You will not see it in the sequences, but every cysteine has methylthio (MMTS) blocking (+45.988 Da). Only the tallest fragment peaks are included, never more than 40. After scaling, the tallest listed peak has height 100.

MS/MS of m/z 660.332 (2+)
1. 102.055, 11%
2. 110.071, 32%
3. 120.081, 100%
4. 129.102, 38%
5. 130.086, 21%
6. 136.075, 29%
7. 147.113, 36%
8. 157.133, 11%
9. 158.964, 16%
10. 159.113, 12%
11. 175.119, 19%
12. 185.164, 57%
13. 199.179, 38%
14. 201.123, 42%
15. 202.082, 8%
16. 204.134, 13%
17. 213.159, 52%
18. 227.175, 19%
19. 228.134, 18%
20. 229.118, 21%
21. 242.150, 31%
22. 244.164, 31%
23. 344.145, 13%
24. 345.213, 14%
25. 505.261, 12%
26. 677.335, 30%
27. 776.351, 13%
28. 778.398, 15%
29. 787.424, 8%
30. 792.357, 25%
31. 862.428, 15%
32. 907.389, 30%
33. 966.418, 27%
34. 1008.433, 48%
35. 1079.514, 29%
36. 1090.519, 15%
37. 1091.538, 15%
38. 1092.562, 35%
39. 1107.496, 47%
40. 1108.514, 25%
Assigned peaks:
ion	m/z
y1 +R	175.119
y6	677.335
y7 +D	792.357
y8 +D	907.389
y9 +T	1008.433
y10 +V	1107.496
b2 +LV	213.159
a2	185.164
Candidate sequences:
1. LVVTDDGTAWSR (99%)
Modified residues: none | Formula: C57H90N16O20 | Monoisotopic mass: 1318.6517 Da | Explained intensity: 29% | Bonds covered: 6 of 11 | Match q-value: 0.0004 | Organism: Saccharomyces cerevisiae | Neutral mass: 1318.649 Da | Order not fixed by the main ion series: L1-V2, G7-S11

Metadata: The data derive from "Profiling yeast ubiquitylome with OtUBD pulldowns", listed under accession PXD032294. The sample was obtained from Saccharomyces cerevisiae. Conditions of this sample: material: whole cell lysate, affinity pulldown eluate; medium: YPD; time: mid-exponential phase. The proteins had been digested by trypsin. MS instrument: Q Exactive.